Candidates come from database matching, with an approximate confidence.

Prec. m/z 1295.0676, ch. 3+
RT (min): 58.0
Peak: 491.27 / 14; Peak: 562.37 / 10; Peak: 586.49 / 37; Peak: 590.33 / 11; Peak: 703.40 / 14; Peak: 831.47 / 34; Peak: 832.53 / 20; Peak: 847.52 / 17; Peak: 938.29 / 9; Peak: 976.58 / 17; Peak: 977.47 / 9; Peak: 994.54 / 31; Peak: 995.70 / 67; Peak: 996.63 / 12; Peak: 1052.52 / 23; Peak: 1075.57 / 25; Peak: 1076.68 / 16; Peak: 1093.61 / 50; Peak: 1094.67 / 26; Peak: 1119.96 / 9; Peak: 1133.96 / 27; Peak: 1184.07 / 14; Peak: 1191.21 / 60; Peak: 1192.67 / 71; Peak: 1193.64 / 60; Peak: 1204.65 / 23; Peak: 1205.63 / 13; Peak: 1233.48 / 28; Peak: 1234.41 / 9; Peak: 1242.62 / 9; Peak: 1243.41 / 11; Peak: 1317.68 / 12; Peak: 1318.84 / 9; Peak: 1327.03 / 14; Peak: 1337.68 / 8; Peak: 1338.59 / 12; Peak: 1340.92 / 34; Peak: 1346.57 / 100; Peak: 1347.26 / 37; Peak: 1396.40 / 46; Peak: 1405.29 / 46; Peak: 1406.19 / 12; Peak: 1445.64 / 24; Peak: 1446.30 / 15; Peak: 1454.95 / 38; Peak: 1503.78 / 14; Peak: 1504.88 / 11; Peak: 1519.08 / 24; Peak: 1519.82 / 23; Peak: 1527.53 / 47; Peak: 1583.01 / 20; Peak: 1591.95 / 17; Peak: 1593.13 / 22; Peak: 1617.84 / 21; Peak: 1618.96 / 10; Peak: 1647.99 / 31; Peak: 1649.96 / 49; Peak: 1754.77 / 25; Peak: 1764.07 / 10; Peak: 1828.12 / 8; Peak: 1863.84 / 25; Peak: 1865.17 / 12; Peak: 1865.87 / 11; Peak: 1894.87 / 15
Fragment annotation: 586.49 (y3) | 847.52 (y5) | 976.58 (y6) | 1075.57 (y7) | 1204.65 (y8) | 1317.68 (y9) | 1503.78 (y10) | 1617.84 (y11) | 1184.07 (y15^2) | 1233.48 (y16^2) | 1346.57 (y18^2) | 491.27 (b2) | 590.33 (b3) | 703.40 (b4) | 831.47 (b5) | 994.54 (b6) | 1093.61 (b7) | 1192.67 (b8) | 938.29 (b12^2) | 995.70 (b13^2) | 1052.52 (b14^2) | 1133.96 (b15^2) | 1519.08 (b21^2) | 1754.77 (b25^2) | 562.37 (a3) | 832.53 (b5 isotope) | 1076.68 (y7 isotope) | 1094.67 (b7 isotope) | 1193.64 (b8 isotope) | 1205.63 (y8 isotope) | 1318.84 (y9 isotope) | 1504.88 (y10 isotope) | 1618.96 (y11 isotope)
Proposed peptides:
- (+229.16)-FNVLQYVVPEVK(+229.16)DLYNWLEVEFNPLK(+229.16) | very strong, 99%
Mods: a TMT 6/10/11-plex tag on the N-terminus, a TMT 6/10/11-plex tag on K12 and a TMT 6/10/11-plex tag on K26 | Precursor mass error: +5.9 ppm | Share of listed intensity explained: 56% | Cleavages seen: 21 of 25 | Protein match: Eukaryotic translation initiation factor 3 subunit A (EIF3A, Q14152) | Position in protein: 377-402 | Taxon: Homo sapiens | Measured neutral mass: 3882.181 Da | Stretches of unproven order: F1-N2, P9-E10, F22-N23, P24-L25

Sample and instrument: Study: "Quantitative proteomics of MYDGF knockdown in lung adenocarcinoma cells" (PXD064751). The sample is from Homo sapiens. Enzymatic digestion was performed using trypsin. The measurements used Orbitrap Fusion Lumos as the mass spectrometer and CID for fragmentation. The fragment scans are low resolution (about ±0.5 m/z).